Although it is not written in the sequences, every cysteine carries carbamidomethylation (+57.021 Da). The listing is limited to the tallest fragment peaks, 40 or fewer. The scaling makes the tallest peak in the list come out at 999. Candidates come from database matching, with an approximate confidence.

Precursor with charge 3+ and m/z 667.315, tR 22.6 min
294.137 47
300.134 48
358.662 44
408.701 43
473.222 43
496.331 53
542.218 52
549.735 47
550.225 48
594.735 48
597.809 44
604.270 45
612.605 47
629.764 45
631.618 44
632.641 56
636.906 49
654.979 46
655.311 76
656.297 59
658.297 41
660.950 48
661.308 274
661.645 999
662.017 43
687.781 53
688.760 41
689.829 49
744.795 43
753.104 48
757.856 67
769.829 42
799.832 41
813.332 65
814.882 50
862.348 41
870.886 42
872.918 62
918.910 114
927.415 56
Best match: no peptide assigned
Neutral mass: 1998.923 Da

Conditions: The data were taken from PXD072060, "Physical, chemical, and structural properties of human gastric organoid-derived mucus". Organisms in this study: Homo sapiens and Sus scrofa domesticus. Sample conditions: material: bioengineered gastric mucus (organoid air-liquid interface monolayer); strain: gastric organoid. Enzymatic digestion was performed using trypsin. Spectrometer: Bruker Daltonics timsTOF series.